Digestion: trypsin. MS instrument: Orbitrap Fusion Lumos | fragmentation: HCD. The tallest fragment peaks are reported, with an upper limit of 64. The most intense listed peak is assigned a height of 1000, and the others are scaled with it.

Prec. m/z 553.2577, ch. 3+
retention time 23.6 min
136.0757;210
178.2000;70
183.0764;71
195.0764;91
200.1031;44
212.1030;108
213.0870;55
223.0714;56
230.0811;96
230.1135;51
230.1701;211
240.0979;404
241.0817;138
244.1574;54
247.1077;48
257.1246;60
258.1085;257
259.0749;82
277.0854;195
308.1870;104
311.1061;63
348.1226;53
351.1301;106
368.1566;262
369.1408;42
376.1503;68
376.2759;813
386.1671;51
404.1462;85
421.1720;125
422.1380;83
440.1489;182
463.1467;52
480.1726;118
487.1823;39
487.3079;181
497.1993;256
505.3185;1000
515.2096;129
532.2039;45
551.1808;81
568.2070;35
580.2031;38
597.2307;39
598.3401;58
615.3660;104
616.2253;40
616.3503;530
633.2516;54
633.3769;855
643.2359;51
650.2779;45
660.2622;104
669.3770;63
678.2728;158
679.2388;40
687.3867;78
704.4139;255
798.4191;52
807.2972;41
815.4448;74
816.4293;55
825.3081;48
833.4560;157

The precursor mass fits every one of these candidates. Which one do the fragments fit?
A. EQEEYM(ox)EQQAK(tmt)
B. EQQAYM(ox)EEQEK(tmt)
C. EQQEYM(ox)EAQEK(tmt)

C, that is, EQQEYM(ox)EAQEK(tmt).

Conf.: secure, 99%
Explained peaks: 136.0757 (Y immonium) | 200.1031 (internal AQ) | 230.1135 (a2) | 230.1701 (whole tag) | 240.0979 (b2-H2O) | 241.0817 (b2-NH3) | 244.1574 (y2-H2O^2) | 257.1246 (internal QQ) | 258.1085 (b2) | 259.0749 (internal M(ox)E-H2O) | 277.0854 (internal M(ox)E) | 308.1870 (y3-H2O^2) | 311.1061 (internal YM(ox)) | 348.1226 (internal M(ox)EA) | 368.1566 (b3-H2O) | 369.1408 (b3-NH3) | 376.2759 (y1) | 386.1671 (b3) | 421.1720 (internal QEY) | 422.1380 (internal EYM(ox)-H2O) | 440.1489 (internal EYM(ox)) | 487.3079 (y2-H2O) | 497.1993 (b4-H2O) | 505.3185 (y2) | 515.2096 (b4) | 568.2070 (internal QEYM(ox)) | 615.3660 (y3-H2O) | 616.3503 (y3-NH3) | 633.3769 (y3) | 650.2779 (a5) | 660.2622 (b5-H2O) | 678.2728 (b5) | 687.3867 (y4-NH3) | 704.4139 (y4) | 807.2972 (b6-H2O) | 815.4448 (y5-H2O) | 816.4293 (y5-NH3) | 825.3081 (b6) | 833.4560 (y5)